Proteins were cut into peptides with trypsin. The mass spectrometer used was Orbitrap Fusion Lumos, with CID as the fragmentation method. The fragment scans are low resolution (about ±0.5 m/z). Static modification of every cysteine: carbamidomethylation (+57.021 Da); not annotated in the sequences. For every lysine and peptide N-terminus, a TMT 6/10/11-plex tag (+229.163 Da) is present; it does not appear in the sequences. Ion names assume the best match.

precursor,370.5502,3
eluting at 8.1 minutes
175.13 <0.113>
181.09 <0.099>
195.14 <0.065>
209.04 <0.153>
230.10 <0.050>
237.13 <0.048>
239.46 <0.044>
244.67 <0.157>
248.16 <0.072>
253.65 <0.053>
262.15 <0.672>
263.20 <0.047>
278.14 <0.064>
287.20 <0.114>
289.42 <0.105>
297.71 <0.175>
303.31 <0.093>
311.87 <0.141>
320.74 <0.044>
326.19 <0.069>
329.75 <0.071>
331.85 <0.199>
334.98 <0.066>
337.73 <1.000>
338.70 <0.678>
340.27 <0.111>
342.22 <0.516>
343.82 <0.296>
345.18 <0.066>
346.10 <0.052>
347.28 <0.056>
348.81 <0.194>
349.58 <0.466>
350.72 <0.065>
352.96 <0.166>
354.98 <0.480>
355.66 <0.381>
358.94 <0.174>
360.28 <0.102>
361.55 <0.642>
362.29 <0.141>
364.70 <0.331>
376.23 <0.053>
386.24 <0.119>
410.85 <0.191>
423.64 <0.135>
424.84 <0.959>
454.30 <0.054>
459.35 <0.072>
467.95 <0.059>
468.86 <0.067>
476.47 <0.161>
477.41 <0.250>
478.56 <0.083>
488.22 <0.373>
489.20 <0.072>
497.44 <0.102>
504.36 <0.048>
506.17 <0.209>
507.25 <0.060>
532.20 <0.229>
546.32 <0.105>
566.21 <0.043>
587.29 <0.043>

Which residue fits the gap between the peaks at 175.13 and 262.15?
For a gap of 87.02, the match is serine (S), with residue mass 87.03.

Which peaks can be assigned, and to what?
175.13 = y1, 244.67 = y4^2+, 262.15 = y2, 311.87 = b3^2+, 360.28 = b4^2+, 364.70 = p-18^3+, 386.24 = b1, 424.84 = b5^2+, 488.22 = y4, 489.20 = y4 isotope, 587.29 = y5

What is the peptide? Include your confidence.
RHVPESR (probable, 95%)

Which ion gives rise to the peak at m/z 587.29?
Ion y5 is the peak at m/z 587.29: the last 5 residues (VPESR), charge 1+.